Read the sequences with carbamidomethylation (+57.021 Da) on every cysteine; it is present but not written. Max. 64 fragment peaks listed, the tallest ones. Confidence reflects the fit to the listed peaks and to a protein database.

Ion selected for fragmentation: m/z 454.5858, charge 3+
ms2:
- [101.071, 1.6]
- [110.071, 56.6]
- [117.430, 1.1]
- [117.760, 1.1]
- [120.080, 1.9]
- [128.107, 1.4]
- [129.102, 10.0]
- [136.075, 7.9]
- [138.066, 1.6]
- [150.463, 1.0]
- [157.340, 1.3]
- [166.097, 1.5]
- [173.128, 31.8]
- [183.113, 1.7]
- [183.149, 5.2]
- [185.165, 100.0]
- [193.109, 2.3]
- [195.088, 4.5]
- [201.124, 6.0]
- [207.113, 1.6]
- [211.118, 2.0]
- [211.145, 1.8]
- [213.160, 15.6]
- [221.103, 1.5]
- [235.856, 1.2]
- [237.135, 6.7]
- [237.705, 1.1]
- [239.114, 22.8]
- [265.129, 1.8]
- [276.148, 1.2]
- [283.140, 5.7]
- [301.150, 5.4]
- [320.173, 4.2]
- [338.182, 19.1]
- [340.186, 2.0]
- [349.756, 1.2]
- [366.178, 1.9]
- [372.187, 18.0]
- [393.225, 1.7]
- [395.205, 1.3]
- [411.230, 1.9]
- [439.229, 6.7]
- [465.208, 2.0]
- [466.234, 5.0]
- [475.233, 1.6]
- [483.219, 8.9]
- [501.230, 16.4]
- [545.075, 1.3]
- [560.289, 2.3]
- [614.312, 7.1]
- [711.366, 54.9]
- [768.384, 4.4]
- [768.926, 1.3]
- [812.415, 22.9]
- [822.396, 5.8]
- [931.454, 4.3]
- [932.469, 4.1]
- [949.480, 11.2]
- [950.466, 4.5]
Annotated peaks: immonium H at 110.071, y1-H2O at 129.102, VT-CO internal at 173.128, VT-H2O internal at 183.113, PI-CO internal at 183.149, a2 at 185.165, VT internal at 201.124, HT-CO internal at 211.118, PI internal at 211.145, b2 at 213.160, HT-H2O internal at 221.103, VH internal at 237.135, HT internal at 239.114, y3-H2O at 283.140, y3 at 301.150, TVH-H2O internal at 320.173, TVH internal at 338.182, PIE internal at 340.186, y4 at 372.187, TVHT internal at 439.229, y9-H2O(2+) at 466.234, y5-H2O at 483.219, y5 at 501.230, y6 at 614.312, y7 at 711.366, y8 at 812.415, y9-H2O at 931.454, y9 at 949.480
Sequences that fit:
1. LVTVHTPIEAN[Ammonia-loss]GK (75%)
Measured neutral mass: 1360.736 Da

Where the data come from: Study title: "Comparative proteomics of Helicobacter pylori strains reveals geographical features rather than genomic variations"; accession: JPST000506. Sample details: organism: Helicobacter pylori. The protease used was trypsin.